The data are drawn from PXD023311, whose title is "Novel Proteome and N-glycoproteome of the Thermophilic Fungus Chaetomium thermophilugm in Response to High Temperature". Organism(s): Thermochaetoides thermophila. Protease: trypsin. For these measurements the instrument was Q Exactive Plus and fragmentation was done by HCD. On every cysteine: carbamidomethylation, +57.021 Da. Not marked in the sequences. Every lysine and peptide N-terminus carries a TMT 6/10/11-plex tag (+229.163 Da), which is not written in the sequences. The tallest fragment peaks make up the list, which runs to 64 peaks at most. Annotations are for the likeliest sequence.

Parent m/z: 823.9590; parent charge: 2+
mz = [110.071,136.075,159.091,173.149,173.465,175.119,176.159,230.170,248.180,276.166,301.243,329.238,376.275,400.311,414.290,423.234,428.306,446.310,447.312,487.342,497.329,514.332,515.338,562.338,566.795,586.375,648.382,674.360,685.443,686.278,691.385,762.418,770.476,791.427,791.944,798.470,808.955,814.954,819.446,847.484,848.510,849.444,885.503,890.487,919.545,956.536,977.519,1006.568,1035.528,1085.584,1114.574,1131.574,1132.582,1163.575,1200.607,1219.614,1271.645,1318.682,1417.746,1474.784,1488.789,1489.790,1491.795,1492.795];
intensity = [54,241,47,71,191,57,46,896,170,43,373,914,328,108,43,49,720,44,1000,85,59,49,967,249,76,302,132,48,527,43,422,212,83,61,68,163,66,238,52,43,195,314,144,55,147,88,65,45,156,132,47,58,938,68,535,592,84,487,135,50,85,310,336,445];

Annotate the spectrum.
159.09 -> imm. W, 230.17 -> intact tag, 301.24 -> a(1), 329.24 -> b(1), 376.28 -> y(1), 400.31 -> a(2), 428.31 -> b(2), 447.31 -> y(2), 487.34 -> a(3), 497.33 -> b(3)-18, 515.34 -> b(3), 562.34 -> y(3), 566.80 -> y(8)(2+), 674.36 -> y(4)-17, 686.28 -> internal PWSAED, 691.39 -> y(4), 762.42 -> y(5), 770.48 -> a(5), 798.47 -> b(5), 814.95 -> prec-18(2+), 849.44 -> y(6), 885.50 -> b(6), 956.54 -> b(7), 1035.53 -> y(7), 1085.58 -> b(8), 1114.57 -> y(8)-18, 1132.58 -> y(8), 1200.61 -> b(9), 1219.61 -> y(9), 1271.65 -> b(10), 1318.68 -> y(10)

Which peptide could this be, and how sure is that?
VVSPWSAEDAK [almost certain, 99%]

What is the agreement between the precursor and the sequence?
Calc. m/z 823.9613, error -2.8 ppm.

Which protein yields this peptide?
Pyruvate dehydrogenase E1 component subunit beta, mitochondrial (CTHT_0006350, G0RYE0, Chaetomium thermophilum), residues 197 to 207.

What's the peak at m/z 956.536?
The identity of the m/z 956.536 peak is b(7): the first 7 residues (VVSPWSA), charge 1+.